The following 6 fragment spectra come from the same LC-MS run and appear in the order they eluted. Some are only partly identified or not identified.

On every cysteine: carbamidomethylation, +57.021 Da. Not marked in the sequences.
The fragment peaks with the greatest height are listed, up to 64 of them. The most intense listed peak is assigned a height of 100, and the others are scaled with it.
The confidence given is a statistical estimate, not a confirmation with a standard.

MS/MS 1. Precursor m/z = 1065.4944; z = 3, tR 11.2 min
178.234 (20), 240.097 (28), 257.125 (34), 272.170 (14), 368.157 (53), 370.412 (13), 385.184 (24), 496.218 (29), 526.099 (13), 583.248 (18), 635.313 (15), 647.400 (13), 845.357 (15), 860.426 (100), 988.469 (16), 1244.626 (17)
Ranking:
* [Gln->pyro-Glu]-QQQQQQQQQQSQQQSQQQQPQSSQGTR (0.60)
* something unlisted (0.40)
Explained peaks:
860.43,y8
368.16,b3
257.13,internal QQ
496.22,b4
240.10,b2
385.18,internal QQQ
635.31,y6

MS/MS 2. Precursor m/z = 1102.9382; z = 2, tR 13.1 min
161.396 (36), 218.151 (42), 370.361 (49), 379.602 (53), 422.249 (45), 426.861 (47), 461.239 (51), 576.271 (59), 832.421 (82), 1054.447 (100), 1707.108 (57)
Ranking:
* KGTGDCS[Phospho]DEEVDGKADGADAK (0.40)
* KGT[Phospho]GDCSDEEVDGKADGADAK (0.20)
* something unlisted (0.40)
These differ only in where the modification sits.
Explained peaks (best match):
832.42,y9
576.27,y6
461.24,y5
218.15,y2

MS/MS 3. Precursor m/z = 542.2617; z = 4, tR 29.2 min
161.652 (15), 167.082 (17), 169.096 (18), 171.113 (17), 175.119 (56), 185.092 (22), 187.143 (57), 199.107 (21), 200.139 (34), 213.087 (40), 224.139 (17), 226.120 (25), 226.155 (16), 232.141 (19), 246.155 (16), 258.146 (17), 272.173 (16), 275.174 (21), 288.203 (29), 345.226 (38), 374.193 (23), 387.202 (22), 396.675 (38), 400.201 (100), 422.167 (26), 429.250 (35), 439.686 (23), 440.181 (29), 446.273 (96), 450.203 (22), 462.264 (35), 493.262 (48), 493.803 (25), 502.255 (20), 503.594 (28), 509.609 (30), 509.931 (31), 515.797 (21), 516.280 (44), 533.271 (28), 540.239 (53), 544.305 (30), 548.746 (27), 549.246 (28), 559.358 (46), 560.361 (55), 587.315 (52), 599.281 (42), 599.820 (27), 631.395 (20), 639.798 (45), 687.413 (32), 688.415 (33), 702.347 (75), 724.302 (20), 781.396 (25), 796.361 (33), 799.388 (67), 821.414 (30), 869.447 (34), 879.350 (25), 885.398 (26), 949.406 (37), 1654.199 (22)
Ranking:
* AKPS[Phospho]PEHAPTISAPDASGPQK (0.85)
* AKPSPEHAPT[Phospho]ISAPDASGPQK (0.10)
These differ only in where the modification sits.
Calculated monoisotopic mass: 2165.0154 Da; Error: +1.1 ppm
Explained peaks (best match):
400.20,y8++
702.35,y7
799.39,y8
540.24,b10-NH3++
587.32,y6
639.80,b12-H2O++
516.28,y5
429.25,y4
200.14,b2
549.25,b10++ 13C
548.75,b10++
599.82,b12-H3PO4++
781.40,y8-H2O
275.17,y2
232.14,b5-H3PO4++
258.15,y2-NH3

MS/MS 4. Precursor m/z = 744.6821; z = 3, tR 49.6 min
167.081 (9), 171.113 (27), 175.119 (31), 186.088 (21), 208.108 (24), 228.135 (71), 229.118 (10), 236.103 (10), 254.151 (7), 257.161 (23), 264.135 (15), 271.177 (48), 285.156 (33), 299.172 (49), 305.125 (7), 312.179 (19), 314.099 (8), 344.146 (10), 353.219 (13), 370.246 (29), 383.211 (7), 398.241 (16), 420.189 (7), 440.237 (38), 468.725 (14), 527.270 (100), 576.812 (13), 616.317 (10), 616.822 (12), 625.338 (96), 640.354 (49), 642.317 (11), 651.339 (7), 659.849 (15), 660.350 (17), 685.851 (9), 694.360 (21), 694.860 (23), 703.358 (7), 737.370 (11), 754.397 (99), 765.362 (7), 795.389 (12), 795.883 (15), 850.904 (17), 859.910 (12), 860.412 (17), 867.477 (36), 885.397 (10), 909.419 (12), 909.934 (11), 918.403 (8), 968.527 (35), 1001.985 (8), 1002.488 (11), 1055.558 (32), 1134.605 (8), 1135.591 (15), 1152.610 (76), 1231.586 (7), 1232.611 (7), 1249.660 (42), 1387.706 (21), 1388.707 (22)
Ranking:
* LGGAVEDSSS[Phospho]PPSTLNLSGAHR (0.95)
Calculated monoisotopic mass: 2231.0220 Da; Error: +1.1 ppm
Explained peaks:
527.27,y5
754.40,y7
625.34,y12++
1152.61,y11
228.14,b3
640.35,y6
299.17,b4
271.18,a4
1249.66,y12
440.24,y4
867.48,y8
968.53,y9
285.16,internal GGAV
1055.56,y10
175.12,y1
370.25,a5
171.11,b2
186.09,internal GGA
312.18,y2
660.35,y13-H3PO4++ 13C
398.24,b5
659.85,y13-H3PO4++
1135.59,y11-NH3
264.14,y5++
576.81,y11++
616.82,y12-NH3++
642.32,b7
737.37,y7-NH3
885.40,b10-H3PO4
344.15,internal VED
229.12,internal VE
1134.61,y11-H2O
703.36,y14-H3PO4++

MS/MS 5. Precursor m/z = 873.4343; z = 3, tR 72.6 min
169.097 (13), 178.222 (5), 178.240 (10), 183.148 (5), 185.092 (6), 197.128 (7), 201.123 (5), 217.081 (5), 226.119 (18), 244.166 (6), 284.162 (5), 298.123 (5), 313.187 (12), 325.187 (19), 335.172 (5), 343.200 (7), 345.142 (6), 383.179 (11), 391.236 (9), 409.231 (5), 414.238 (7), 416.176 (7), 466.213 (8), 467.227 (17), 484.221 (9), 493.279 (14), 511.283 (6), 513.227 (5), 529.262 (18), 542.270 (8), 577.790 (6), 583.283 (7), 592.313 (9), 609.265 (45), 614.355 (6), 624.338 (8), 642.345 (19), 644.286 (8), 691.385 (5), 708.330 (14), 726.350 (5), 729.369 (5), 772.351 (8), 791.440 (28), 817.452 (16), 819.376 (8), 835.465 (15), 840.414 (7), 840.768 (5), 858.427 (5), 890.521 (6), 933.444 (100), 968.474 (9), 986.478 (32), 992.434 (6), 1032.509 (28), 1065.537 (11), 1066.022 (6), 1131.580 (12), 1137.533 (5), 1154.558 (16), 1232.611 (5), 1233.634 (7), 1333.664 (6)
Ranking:
* LTQADISEQPAMTTVVPQVPTS[Phospho]PK (0.98)
Calculated monoisotopic mass: 2617.2710 Da; Error: +3.8 ppm
Explained peaks:
933.44,y8
609.27,y5
986.48,b9
1032.51,y9
325.19,b3-H2O
642.35,b6
529.26,b5
226.12,internal QP
467.23,y8++
1154.56,b11
835.47,y8-H3PO4
708.33,y6
169.10,internal PA
1131.58,y10
313.19,y3-H3PO4
1065.54,b10-H2O
968.47,b9-H2O
624.34,b6-H2O
819.38,y7-NH3
416.18,internal TQAD
840.41,b8-H2O
414.24,b4
197.13,b2-H2O
343.20,b3
244.17,y2
1333.66,y12
511.28,y5-H3PO4
345.14,internal SEQ
1232.61,y11
729.37,b7
840.77,parent-H3PO4+++
858.43,b8
1137.53,b11-NH3
201.12,internal IS
217.08,internal SE

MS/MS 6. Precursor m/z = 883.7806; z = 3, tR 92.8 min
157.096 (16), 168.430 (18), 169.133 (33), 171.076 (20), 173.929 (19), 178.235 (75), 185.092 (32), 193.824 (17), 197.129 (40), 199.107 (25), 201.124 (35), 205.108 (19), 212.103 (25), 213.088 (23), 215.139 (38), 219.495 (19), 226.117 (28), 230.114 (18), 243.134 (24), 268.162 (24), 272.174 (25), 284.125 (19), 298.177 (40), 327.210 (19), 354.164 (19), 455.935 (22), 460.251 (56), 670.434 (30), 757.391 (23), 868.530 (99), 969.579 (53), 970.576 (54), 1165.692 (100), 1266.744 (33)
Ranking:
* ELILS[Phospho]SEPS[Phospho]PAVTPVTPTTLIAPR (0.50)
* ELILSS[Phospho]EPS[Phospho]PAVTPVTPTTLIAPR (0.20)
* ELILS[Phospho]S[Phospho]EPSPAVTPVTPTTLIAPR (0.10)
* something unlisted (0.20)
These differ only in where the modification sits.
Explained peaks (best match):
1165.69,y11
868.53,y8
970.58,y9 13C
969.58,y9
298.18,internal VTP
215.14,a2
1266.74,y12
670.43,y6
272.17,y2
243.13,b2
327.21,y6-NH3++

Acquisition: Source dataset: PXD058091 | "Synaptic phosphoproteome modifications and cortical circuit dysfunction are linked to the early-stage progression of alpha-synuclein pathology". The sample material stems from Mus musculus. Proteolytic enzyme: trypsin. The measurements used Orbitrap Fusion Lumos as the mass spectrometer and HCD for fragmentation.